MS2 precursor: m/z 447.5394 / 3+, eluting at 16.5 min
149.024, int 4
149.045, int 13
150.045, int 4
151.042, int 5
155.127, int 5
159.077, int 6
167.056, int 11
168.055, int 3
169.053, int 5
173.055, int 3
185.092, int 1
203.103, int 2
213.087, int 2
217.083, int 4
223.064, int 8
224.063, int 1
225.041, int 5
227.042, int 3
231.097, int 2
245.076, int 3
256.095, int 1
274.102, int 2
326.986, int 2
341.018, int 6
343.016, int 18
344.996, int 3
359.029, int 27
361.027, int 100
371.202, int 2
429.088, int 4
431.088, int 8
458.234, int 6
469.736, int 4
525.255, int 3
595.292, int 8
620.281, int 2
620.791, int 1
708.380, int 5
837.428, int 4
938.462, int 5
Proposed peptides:
1. TGDETELHSSEK(+8) [almost certain]
Formula: C47[13C]6H85N13[15N]2O25
Error: -1.4 ppm
Bond coverage: 10 of 11
Protein match: Biorientation of chromosomes in cell division protein 1-like 1 (BOD1L1, Q8NFC6)
Location: 753-764
Species: Homo sapiens
Assignments: y(5) = 595.29; b(2) = 159.08; y(4) = 458.23; y(8) = 938.46; y(1) = 155.13; y(6) = 708.38; y(7) = 837.43; y(8)^2 = 469.74; y(9)-H2O^2 = 525.26; y(11)^2 = 620.28; y(3) = 371.20; b(3) = 274.10; b(3)-H2O = 256.10

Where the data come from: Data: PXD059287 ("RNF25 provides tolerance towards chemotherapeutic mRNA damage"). The sample is from Homo sapiens. Sample details: strain: HAP1; material: cells; dose: 5 µM; time: 4 hours; extract: diGly (ubiquitin remnant) peptide enrichment. The sample was digested using trypsin. Mass spectrometer: Q Exactive Plus. Fragmentation method: HCD.